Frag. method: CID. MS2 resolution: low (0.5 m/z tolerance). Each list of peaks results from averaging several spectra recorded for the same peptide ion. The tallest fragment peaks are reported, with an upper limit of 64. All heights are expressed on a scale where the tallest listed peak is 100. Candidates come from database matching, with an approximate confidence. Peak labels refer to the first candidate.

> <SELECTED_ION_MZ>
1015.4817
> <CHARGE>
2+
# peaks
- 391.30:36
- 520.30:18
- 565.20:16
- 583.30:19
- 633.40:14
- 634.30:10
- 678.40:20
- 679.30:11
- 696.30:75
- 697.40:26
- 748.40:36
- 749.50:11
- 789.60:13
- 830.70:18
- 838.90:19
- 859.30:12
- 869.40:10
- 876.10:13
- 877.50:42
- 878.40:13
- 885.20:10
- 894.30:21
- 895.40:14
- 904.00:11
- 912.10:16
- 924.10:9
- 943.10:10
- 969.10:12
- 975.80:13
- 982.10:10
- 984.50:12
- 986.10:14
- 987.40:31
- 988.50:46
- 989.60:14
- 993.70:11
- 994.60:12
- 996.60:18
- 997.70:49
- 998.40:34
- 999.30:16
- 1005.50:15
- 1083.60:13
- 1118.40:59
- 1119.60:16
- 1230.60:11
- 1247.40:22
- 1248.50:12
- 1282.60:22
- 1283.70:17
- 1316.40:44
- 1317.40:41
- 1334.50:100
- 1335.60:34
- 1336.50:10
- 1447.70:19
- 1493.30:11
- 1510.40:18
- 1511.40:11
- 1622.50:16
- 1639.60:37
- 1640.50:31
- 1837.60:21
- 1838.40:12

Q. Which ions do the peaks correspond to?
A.
391.30  y3
520.30  y4
633.40  y5
748.40  y6
877.50  y7
1005.50  y8
1118.40  y9
1247.40  y10
1334.50  y11
1447.70  y12
838.90  y14(2+)
583.30  b5
696.30  b6
1282.60  b11
1639.60  b14
859.30  y7-H2O
1230.60  y10-NH3
565.20  b5-H2O
678.40  b6-H2O
894.30  b8-H2O or y15-H2O(2+)
697.40  b6 13C
749.50  y6 13C
878.40  y7 13C
1119.60  y9 13C
1248.50  y10 13C
1283.70  b11 13C
1335.60  y11 13C
1640.50  b14 13C

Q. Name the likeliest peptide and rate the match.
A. E(pyro)LETQISELQEDLESER
Confidence: firm

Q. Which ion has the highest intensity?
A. The peak at m/z 1334.50 comes from y11, that is, the last 11 residues (SELQEDLESER), charge 1+.

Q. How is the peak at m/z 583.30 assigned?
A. The ion at m/z 583.30 is b5, corresponding to the first 5 residues (ELETQ), charge 1+.